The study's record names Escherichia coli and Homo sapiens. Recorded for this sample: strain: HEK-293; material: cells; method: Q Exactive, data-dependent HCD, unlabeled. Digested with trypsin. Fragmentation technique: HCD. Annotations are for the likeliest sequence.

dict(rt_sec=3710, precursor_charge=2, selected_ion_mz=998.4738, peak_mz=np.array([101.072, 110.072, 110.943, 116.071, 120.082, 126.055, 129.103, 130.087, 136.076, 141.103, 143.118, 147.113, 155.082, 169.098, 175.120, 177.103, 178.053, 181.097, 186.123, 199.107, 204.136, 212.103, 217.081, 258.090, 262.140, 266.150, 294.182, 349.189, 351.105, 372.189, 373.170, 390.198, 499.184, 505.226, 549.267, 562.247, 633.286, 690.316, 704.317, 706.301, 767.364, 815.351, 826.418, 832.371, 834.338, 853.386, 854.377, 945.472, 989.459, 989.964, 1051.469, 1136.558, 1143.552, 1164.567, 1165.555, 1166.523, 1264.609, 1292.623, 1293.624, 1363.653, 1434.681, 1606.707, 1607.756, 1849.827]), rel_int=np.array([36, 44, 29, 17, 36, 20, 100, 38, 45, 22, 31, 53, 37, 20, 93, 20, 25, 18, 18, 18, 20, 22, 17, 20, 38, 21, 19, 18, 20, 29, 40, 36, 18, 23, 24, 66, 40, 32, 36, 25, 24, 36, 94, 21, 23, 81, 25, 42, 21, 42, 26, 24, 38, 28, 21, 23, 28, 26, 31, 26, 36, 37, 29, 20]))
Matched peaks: 147.113 y1; 262.140 y2; 390.198 y3; 505.226 y4; 562.247 y5; 633.286 y6; 704.317 y7; 832.371 y8; 945.472 y9; 1143.552 y11; 853.386 b6; 1051.469 b8; 1164.567 b9; 1292.623 b10; 1363.653 b11; 1434.681 b12; 1849.827 b16; 129.103 y1-H2O; 130.087 y1-NH3; 372.189 y3-H2O; 373.170 y3-NH3; 815.351 y8-NH3; 177.103 a1; 989.459 prec-H2O++; 989.964 prec-NH3++; 181.097 internal PT-H2O; 199.107 internal PT; 101.072 imm(Q); 120.082 imm(F); 1293.624 b10 13C
Candidates, best first:
- [+57.0215]-FSREEFPTLQAAGDQDK	0.45
- FSRE[+57.0215]EFPTLQAAGDQDK	0.10
- FSREE[+57.0215]FPTLQAAGDQDK	0.10
These differ only in where the modification sits.